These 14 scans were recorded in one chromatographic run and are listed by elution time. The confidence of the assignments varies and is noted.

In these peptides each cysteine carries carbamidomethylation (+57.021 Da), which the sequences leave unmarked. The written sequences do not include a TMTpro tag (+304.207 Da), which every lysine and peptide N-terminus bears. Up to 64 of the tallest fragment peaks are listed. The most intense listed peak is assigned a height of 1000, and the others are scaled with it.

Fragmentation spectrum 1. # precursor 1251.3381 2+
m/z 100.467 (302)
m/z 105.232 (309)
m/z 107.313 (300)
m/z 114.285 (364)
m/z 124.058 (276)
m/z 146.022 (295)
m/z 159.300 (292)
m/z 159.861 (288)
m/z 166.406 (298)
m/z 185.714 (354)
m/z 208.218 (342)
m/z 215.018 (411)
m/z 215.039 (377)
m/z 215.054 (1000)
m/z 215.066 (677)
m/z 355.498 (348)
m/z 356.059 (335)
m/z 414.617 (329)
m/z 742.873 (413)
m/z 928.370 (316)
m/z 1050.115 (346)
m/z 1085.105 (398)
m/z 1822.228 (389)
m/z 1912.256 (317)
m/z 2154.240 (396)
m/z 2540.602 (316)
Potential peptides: no confident match

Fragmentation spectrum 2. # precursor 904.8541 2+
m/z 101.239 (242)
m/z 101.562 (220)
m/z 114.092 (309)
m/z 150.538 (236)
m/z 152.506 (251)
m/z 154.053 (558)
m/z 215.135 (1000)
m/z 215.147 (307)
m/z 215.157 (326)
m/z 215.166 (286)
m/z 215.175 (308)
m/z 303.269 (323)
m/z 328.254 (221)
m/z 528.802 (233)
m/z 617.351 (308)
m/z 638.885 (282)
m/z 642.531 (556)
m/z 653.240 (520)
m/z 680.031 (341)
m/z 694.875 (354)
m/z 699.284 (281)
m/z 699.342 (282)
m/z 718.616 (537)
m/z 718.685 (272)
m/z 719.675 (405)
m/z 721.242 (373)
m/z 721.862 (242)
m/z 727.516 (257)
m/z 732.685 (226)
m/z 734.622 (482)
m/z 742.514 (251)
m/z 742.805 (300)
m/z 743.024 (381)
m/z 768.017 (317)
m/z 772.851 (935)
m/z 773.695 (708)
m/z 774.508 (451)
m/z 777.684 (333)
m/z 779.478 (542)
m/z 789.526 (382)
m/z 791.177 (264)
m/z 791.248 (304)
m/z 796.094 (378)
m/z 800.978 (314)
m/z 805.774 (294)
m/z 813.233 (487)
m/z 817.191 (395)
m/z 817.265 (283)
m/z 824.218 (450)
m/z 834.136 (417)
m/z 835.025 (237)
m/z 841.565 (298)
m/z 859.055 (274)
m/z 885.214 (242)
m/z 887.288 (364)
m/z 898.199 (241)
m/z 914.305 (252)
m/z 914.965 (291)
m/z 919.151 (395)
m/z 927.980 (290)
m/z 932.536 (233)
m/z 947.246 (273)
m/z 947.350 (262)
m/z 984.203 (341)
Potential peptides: unknown

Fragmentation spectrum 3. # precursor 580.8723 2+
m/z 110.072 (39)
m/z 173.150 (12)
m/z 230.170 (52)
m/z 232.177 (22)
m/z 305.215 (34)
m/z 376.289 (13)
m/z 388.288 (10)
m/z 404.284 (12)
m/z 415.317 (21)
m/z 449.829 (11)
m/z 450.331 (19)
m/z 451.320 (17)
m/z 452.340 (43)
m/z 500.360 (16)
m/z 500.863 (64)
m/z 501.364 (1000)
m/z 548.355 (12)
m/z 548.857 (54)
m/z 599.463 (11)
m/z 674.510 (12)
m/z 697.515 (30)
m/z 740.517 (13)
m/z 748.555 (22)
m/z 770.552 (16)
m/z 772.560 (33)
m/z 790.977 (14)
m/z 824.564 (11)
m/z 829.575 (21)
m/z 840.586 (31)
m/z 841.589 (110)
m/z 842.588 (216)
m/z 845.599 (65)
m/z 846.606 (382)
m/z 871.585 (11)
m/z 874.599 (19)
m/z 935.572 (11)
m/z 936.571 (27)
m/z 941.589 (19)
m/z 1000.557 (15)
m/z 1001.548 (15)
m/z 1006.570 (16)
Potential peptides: no peptide assigned

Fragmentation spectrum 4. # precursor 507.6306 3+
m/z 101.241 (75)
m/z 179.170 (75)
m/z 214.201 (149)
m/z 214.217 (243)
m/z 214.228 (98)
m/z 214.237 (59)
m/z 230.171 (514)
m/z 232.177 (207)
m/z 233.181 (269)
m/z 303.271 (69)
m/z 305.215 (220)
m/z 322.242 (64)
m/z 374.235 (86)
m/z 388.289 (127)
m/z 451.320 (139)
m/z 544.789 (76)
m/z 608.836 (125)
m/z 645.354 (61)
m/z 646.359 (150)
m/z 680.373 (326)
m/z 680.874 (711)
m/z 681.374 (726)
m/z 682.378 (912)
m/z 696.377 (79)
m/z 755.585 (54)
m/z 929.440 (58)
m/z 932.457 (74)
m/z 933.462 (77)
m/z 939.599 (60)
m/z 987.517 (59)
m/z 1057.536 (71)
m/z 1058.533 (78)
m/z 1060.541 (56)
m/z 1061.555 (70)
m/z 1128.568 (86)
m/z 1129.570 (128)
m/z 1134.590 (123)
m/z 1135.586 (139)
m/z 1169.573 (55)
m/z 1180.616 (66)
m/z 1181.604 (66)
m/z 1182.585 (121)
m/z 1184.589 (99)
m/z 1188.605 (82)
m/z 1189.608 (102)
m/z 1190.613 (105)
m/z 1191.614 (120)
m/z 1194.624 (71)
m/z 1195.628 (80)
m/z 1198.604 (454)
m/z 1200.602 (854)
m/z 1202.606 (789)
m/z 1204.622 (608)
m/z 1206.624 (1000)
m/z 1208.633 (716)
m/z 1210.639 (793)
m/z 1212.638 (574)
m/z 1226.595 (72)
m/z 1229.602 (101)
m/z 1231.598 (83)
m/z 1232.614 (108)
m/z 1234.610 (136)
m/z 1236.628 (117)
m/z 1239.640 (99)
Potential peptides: not identified

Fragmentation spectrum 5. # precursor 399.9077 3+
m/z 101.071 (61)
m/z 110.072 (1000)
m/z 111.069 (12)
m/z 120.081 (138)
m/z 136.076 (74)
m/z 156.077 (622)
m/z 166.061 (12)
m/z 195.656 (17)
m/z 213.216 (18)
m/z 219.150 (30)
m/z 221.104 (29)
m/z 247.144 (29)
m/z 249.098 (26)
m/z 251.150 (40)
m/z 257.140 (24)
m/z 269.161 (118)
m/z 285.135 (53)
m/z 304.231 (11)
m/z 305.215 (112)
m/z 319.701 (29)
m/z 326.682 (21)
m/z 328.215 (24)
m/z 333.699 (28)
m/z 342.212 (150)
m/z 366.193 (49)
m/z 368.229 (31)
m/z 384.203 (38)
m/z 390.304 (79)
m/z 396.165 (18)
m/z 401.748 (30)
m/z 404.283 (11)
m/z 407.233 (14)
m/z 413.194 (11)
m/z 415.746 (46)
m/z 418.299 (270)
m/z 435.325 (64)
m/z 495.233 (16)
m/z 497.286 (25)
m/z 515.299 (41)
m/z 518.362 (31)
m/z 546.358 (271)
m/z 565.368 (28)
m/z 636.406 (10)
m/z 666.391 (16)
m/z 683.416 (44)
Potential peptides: unidentified

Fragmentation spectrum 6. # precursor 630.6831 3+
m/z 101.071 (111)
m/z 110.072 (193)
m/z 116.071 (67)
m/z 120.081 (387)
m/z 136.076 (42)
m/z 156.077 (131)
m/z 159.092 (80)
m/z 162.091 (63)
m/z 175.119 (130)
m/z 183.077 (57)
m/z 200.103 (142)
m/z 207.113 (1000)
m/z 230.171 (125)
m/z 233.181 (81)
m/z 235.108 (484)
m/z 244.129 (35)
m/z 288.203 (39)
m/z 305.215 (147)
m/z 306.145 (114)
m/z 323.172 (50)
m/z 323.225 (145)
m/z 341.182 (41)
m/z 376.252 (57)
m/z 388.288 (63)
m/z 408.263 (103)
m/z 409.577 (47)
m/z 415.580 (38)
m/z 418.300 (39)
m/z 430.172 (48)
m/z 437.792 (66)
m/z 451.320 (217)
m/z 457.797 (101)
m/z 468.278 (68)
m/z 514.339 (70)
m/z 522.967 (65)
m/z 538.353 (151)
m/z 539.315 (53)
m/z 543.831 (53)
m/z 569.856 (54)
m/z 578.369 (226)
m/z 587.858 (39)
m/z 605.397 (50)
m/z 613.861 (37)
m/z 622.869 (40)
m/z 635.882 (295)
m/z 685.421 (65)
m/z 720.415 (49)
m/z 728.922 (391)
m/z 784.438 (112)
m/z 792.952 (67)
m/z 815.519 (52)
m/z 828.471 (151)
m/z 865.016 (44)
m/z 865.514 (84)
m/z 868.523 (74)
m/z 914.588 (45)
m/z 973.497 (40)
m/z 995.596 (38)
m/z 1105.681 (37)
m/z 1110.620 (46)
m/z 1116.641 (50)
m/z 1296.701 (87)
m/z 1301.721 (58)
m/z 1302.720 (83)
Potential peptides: no reliable match

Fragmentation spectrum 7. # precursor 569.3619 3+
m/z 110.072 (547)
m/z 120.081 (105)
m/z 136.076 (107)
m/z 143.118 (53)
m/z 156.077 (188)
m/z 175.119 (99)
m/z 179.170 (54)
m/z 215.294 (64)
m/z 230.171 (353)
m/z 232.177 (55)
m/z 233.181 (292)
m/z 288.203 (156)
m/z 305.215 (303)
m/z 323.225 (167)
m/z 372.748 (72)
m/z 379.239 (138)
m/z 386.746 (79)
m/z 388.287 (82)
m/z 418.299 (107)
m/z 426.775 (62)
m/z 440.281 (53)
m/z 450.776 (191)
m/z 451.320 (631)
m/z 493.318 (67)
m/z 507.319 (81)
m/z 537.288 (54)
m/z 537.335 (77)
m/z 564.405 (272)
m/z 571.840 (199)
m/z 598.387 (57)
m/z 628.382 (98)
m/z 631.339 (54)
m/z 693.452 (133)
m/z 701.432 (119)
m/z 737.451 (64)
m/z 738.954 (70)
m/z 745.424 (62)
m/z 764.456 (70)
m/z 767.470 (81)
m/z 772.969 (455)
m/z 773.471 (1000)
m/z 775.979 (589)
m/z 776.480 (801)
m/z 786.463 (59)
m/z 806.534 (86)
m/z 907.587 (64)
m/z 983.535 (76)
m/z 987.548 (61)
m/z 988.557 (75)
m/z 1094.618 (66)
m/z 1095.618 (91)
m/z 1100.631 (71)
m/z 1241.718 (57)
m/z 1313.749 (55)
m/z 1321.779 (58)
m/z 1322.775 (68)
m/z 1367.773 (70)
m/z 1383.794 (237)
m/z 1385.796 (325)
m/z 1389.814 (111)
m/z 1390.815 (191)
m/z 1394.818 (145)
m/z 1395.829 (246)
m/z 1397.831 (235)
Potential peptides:
  LVGTPGAELLK: low
Peak assignments:
m/z 110.072 (547) [?]
m/z 120.081 (105) [?]
m/z 136.076 (107) [?]
m/z 143.118 (53) [?]
m/z 156.077 (188) [?]
m/z 175.119 (99) [?]
m/z 179.170 (54) [?]
m/z 215.294 (64) [?]
m/z 230.171 (353) [?]
m/z 232.177 (55) [?]
m/z 233.181 (292) [?]
m/z 288.203 (156) [?]
m/z 305.215 (303) [tag ion]
m/z 323.225 (167) [?]
m/z 372.748 (72) [?]
m/z 379.239 (138) [?]
m/z 386.746 (79) [?]
m/z 388.287 (82) [?]
m/z 418.299 (107) [b1]
m/z 426.775 (62) [?]
m/z 440.281 (53) [?]
m/z 450.776 (191) [?]
m/z 451.320 (631) [y1]
m/z 493.318 (67) [?]
m/z 507.319 (81) [y7-H2O++]
m/z 537.288 (54) [?]
m/z 537.335 (77) [?]
m/z 564.405 (272) [y2]
m/z 571.840 (199) [?]
m/z 598.387 (57) [?]
m/z 628.382 (98) [?]
m/z 631.339 (54) [?]
m/z 693.452 (133) [?]
m/z 701.432 (119) [?]
m/z 737.451 (64) [?]
m/z 738.954 (70) [?]
m/z 745.424 (62) [?]
m/z 764.456 (70) [?]
m/z 767.470 (81) [?]
m/z 772.969 (455) [?]
m/z 773.471 (1000) [?]
m/z 775.979 (589) [?]
m/z 776.480 (801) [?]
m/z 786.463 (59) [?]
m/z 806.534 (86) [y4]
m/z 907.587 (64) [?]
m/z 983.535 (76) [?]
m/z 987.548 (61) [?]
m/z 988.557 (75) [?]
m/z 1094.618 (66) [?]
m/z 1095.618 (91) [?]
m/z 1100.631 (71) [?]
m/z 1241.718 (57) [?]
m/z 1313.749 (55) [?]
m/z 1321.779 (58) [?]
m/z 1322.775 (68) [?]
m/z 1367.773 (70) [?]
m/z 1383.794 (237) [?]
m/z 1385.796 (325) [?]
m/z 1389.814 (111) [?]
m/z 1390.815 (191) [?]
m/z 1394.818 (145) [?]
m/z 1395.829 (246) [?]
m/z 1397.831 (235) [?]

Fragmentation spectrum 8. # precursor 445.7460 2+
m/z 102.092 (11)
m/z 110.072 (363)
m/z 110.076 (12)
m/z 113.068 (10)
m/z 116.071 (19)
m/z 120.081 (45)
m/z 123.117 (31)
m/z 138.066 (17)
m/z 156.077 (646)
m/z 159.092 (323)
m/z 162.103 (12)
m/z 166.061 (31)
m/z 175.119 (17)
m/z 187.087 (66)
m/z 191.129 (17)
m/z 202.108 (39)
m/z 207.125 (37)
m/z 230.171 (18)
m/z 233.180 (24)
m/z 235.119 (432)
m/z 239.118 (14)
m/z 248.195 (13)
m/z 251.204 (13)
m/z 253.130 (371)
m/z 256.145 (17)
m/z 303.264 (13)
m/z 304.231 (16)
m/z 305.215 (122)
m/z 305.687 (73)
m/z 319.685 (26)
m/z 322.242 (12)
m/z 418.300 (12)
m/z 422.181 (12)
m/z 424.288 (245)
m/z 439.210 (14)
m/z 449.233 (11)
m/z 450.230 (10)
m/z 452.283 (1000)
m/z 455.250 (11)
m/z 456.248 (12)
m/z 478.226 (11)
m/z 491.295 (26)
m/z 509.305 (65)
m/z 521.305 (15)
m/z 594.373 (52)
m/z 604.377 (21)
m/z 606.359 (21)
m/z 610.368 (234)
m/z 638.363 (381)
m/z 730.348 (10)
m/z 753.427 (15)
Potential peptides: no confident match

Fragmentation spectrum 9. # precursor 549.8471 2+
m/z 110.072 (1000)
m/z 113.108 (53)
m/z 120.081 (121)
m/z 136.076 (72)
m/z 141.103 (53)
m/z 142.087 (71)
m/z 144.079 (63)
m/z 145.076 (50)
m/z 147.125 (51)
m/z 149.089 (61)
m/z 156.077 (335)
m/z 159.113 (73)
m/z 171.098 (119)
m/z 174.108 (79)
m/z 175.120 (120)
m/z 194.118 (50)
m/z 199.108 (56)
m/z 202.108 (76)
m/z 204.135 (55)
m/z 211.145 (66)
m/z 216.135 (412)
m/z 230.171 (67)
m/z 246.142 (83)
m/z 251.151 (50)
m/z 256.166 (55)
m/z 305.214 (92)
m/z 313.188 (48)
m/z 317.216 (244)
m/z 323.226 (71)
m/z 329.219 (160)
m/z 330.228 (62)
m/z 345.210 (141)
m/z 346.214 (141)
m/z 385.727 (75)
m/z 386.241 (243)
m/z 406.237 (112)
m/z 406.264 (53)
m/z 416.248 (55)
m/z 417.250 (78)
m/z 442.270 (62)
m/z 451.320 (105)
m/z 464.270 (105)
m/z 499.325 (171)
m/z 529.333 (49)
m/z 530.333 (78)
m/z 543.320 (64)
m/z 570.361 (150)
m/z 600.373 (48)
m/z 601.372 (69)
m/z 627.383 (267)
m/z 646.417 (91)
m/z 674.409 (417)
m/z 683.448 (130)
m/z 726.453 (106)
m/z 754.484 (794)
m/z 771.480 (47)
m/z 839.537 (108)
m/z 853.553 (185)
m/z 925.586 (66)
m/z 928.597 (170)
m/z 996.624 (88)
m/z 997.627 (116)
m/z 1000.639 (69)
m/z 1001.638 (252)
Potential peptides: none found

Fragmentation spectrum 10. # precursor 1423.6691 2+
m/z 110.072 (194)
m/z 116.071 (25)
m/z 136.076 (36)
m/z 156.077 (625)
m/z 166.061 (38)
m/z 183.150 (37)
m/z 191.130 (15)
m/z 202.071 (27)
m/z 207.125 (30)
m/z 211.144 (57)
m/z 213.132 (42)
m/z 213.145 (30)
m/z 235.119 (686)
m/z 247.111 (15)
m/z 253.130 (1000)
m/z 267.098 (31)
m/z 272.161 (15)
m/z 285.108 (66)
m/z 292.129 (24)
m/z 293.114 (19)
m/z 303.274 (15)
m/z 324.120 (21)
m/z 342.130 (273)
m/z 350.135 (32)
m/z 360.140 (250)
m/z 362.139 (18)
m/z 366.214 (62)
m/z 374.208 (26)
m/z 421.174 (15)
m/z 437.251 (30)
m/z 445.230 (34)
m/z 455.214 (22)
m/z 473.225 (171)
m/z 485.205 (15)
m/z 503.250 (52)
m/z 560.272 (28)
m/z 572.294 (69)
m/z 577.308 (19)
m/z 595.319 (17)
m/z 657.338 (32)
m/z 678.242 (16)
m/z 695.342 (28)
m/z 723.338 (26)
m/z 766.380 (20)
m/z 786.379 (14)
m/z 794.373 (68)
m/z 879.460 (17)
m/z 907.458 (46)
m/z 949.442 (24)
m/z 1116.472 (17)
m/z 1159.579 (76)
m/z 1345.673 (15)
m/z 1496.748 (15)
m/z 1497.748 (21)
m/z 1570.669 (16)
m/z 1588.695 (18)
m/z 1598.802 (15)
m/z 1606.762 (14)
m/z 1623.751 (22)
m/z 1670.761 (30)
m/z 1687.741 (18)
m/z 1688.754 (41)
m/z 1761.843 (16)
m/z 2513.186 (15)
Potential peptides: unknown

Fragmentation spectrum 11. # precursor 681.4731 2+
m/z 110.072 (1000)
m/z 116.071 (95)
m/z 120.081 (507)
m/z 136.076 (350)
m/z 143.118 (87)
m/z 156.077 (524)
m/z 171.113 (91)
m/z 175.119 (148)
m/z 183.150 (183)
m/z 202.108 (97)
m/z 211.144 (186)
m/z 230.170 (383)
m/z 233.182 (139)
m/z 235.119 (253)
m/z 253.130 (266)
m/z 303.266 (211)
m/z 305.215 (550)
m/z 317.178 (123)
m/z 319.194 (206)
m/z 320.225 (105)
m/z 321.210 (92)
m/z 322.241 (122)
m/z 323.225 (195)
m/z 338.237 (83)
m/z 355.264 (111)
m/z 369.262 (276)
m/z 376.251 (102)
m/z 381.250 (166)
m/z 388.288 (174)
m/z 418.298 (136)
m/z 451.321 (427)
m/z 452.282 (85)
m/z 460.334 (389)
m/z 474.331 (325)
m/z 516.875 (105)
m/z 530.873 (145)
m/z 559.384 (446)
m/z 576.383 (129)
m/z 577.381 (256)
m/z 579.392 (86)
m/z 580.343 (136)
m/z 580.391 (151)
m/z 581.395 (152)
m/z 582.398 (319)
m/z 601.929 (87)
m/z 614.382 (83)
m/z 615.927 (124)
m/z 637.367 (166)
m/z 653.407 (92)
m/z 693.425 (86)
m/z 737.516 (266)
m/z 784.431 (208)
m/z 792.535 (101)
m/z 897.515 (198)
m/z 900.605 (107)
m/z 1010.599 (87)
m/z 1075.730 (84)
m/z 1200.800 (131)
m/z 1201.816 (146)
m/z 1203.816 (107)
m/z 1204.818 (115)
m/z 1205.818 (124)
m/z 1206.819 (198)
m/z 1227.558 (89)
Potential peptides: unknown

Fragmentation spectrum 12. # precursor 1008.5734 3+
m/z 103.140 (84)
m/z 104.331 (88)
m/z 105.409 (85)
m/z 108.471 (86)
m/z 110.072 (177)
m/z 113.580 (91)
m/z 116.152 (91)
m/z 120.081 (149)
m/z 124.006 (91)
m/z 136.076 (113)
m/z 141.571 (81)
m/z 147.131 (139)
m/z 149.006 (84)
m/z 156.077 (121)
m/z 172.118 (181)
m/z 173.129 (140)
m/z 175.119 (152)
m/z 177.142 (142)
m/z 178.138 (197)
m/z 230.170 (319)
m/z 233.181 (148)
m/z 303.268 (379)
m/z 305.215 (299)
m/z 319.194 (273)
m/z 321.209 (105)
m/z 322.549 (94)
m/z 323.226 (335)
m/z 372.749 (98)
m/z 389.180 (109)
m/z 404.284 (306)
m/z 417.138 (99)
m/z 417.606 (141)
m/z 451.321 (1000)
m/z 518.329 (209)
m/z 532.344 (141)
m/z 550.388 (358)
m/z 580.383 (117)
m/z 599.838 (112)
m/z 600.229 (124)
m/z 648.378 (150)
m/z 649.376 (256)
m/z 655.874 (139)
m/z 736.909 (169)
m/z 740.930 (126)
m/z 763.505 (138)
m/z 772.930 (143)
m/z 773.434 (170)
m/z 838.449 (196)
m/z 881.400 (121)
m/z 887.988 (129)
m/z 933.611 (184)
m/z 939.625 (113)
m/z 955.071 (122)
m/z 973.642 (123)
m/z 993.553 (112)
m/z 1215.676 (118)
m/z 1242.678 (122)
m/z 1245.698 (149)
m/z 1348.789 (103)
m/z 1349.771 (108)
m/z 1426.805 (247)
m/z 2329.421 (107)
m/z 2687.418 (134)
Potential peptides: no peptide assigned

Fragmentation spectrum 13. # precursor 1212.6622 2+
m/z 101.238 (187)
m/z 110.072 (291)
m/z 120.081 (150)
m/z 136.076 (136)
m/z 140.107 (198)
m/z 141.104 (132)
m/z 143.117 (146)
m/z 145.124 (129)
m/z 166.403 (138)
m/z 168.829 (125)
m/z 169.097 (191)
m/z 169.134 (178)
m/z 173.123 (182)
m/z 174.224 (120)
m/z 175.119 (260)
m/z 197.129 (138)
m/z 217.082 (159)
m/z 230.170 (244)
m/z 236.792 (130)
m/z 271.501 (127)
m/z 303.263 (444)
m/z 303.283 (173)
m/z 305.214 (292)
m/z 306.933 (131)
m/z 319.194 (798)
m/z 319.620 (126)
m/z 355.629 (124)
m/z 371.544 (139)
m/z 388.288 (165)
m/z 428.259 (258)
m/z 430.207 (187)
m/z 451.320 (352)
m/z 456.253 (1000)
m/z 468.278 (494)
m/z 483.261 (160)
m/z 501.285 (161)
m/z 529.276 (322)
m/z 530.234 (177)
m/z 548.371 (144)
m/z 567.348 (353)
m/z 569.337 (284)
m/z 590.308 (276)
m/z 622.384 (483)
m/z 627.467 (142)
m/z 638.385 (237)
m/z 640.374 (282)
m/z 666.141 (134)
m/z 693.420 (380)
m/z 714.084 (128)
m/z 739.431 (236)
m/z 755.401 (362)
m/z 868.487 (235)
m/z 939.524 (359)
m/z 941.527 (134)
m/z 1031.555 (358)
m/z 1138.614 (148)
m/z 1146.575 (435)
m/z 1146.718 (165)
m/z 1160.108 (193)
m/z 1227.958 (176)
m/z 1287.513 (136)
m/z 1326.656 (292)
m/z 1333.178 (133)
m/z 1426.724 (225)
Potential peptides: unassigned

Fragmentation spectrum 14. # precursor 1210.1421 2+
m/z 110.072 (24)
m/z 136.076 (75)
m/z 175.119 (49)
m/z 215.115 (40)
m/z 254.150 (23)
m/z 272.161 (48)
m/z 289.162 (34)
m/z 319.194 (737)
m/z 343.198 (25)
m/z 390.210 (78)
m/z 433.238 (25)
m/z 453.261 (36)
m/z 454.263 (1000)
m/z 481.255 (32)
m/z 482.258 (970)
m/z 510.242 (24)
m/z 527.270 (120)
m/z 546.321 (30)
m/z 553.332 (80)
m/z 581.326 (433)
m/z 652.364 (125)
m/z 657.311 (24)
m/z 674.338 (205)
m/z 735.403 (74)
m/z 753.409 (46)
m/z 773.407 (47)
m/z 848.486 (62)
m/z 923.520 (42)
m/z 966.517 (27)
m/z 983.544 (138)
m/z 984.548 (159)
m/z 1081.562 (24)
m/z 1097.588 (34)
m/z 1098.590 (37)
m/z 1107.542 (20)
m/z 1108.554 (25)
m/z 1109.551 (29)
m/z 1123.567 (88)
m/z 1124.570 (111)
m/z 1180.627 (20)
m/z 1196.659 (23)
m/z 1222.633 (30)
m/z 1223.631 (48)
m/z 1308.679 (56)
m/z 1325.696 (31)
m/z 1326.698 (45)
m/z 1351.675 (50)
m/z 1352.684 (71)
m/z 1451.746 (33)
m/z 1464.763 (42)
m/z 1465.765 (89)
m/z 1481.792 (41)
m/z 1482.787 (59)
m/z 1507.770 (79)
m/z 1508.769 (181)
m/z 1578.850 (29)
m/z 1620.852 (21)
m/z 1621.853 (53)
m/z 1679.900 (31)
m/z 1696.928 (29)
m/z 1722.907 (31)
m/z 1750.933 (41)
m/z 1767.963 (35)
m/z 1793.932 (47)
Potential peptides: unknown

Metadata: The sample analysed here came from Homo sapiens. Thermal proteome profiling of 20 childhood B cell precursor acute lymphoblastic leukemia cell lines was used to detect functional proteoform groups from peptide melting curves and to link proteoform thermal stability to drug sensitivity. Each TMTpro 16-plex set combines eight heating temperatures (41–63 °C) of two cell lines and was deeply fractionated by HiRIEF before LC-MS/MS. The digesting enzyme was trypsin. The mass spectrometer used was Q Exactive HF, with HCD as the fragmentation method.